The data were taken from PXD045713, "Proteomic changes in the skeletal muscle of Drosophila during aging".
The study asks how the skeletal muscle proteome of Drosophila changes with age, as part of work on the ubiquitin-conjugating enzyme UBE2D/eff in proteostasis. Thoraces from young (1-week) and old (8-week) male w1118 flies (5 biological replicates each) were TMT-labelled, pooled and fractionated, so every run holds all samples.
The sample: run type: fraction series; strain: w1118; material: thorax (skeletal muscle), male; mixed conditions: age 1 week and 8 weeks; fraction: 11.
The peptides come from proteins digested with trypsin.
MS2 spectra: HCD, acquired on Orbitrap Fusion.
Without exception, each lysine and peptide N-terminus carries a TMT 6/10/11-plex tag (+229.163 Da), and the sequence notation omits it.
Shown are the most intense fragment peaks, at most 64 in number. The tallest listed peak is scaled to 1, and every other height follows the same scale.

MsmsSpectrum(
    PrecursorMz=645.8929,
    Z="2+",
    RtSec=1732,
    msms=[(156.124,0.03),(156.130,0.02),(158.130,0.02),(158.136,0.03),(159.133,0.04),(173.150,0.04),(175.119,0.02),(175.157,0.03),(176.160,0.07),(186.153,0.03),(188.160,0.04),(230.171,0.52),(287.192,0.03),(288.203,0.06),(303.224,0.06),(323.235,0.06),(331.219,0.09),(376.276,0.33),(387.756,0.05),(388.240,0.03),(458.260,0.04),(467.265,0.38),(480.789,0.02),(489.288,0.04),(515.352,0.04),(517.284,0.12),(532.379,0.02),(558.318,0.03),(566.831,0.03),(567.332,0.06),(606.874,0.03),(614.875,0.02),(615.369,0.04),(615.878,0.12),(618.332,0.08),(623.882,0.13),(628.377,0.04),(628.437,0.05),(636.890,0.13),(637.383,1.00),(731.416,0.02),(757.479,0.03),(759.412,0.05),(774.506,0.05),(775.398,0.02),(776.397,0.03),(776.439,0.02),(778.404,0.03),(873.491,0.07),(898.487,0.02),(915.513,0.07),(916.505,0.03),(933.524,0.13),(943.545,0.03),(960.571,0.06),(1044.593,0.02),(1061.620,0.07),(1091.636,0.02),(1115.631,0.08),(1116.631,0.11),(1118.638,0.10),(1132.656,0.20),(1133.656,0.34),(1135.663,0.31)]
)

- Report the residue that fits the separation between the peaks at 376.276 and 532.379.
  The match is arginine (R): gap 156.103, residue mass 156.101.

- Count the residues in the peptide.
  7 residues in total.

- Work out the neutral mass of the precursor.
  The value is 1289.771 Da, the product of (m/z − 1.00728) and 2.

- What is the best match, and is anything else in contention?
  1) TGEEIRK (confidence 0.90)

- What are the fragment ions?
  230.171: cleaved tag
303.224: a1
331.219: b1
376.276: y1
387.756: y4 2+
388.240: b2
458.260: b6 2+
480.789: y6 2+
489.288: a3
515.352: y2-NH3
517.284: b3
532.379: y2
628.437: y3-NH3
636.890: precursor-H2O 2+
637.383: precursor-NH3 2+
731.416: a5
757.479: y4-NH3
759.412: b5
774.506: y4
898.487: b6-NH3
915.513: b6
943.545: y6-NH3
960.571: y6

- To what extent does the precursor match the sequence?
  By calculation the m/z is 645.8927, which means an error of +0.3 ppm.

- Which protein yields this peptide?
  Odorant-binding protein 99c (Obp99c, A9QK28), residues 24 to 30.

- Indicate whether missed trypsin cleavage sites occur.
  1, C-terminal to R6.